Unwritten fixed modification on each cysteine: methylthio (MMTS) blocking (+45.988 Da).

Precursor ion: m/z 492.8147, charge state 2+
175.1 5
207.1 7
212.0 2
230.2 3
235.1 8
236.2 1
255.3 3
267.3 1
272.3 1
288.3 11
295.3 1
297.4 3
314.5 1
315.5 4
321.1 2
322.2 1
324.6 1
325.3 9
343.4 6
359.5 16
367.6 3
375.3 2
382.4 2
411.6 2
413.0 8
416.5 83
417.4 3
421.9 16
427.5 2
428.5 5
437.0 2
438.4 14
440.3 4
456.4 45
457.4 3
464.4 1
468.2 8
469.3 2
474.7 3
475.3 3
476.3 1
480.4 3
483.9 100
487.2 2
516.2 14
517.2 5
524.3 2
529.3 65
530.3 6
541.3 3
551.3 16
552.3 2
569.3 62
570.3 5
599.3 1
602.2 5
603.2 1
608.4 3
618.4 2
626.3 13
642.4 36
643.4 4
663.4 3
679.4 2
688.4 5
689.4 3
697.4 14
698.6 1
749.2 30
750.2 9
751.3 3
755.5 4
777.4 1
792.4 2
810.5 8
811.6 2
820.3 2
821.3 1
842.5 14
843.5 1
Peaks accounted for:
* 175.1 = y1+
* 230.2 = b3+
* 288.3 = y2+
* 421.9 = y8++
* 456.4 = b5+
* 483.9 = parent-H2O++
* 529.3 = y5+
* 530.3 = y5+ isotope
* 551.3 = b6-H2O+
* 552.3 = b6-H2O+ isotope
* 569.3 = b6+
* 570.3 = b6+ isotope
* 608.4 = b7-H2O+
* 626.3 = b7+
* 642.4 = y6+
* 643.4 = y6+ isotope
* 697.4 = b8+
* 698.6 = b8+ isotope
* 755.5 = y7+
* 792.4 = b9-H2O+
* 810.5 = b9+
* 811.6 = b9+ isotope
* 842.5 = y8+
* 843.5 = y8+ isotope
Candidate peptides:
1) AASLLIGAIR	0.99
Chemical formula: C44H81N13O12 | Precursor mass error: +2.1 ppm | Matched intensity: 58% | Bonds covered: 8 of 9 | Taxon: Bemisia tabaci | Observed mass: 983.615 Da | Order not fixed by the main ion series: none

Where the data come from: The sample derives from Bemisia tabaci. The sample: material: whole adult insects; medium: cotton seedlings. Proteins were cut into peptides with trypsin. Acquisition was done on LTQ Orbitrap Velos. Expect fragment mass errors of up to 0.5 m/z.